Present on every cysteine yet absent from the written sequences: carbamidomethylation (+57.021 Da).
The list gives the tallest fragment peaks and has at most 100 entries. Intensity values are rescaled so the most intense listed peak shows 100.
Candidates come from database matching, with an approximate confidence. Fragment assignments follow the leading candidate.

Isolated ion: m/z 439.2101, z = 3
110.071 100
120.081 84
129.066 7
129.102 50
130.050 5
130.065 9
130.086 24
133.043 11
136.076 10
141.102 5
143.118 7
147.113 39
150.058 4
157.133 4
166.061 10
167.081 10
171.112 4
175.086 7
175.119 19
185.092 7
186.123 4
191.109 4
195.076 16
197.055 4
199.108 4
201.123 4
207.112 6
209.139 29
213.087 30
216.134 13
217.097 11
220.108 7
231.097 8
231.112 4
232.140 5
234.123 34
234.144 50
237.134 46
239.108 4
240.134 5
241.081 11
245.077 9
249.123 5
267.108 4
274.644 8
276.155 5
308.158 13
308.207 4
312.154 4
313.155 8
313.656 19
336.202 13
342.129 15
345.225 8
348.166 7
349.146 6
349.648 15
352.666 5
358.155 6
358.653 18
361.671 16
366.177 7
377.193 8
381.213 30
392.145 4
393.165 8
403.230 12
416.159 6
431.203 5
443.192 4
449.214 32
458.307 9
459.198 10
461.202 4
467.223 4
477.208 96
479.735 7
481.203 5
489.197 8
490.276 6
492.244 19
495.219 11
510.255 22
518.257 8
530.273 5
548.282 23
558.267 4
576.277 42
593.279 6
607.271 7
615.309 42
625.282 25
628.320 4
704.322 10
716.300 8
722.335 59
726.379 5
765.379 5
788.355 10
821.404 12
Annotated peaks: y1 147.113, y2 234.144, y3 381.213, y3^2 191.109, y4 510.255, y5 625.282, y6 722.335, y6^2 361.671, y7 821.404, y8^2 479.735, b4 495.219, y1-H2O 129.102, y1-NH3 130.086, y2-H2O 216.134, y4-H2O 492.244, y5-H2O 607.271, y6-H2O 704.322, y6-H2O^2 352.666, b2-H2O 241.081, b4-H2O 477.208, b4-H2O^2 239.108, b5-H2O 576.277, b7-H2O 788.355, b8-H2O^2 459.198, a2 231.097, a4 467.223, internal-PD-CO 185.092, internal-VH-CO 209.139, internal-PD 213.087, internal-VH 237.134, internal-DE 245.077, internal-VPD 312.154, internal-VHV 336.202, internal-PDE 342.129, internal-EVH-H2O 348.166, internal-EVH 366.177, internal-DEF 392.145, internal-HVPD 449.214, internal-PDEF 489.197, imm(H) 110.071, imm(F) 120.081
Candidate peptides:
  EEVHVPDEFSK (99%)
Formula: C58H86N14O21; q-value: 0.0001; Protein's organism: Bos taurus; Observed mass: 1314.608 Da; Residues whose order the peaks leave open: E1-V3

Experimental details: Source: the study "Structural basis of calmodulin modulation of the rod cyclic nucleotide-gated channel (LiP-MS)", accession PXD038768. The sample was prepared from Bos taurus. Sample details: material: rod outer segment membranes. The proteins underwent trypsin digestion. Recorded with HCD fragmentation (instrument: Orbitrap Exploris 480).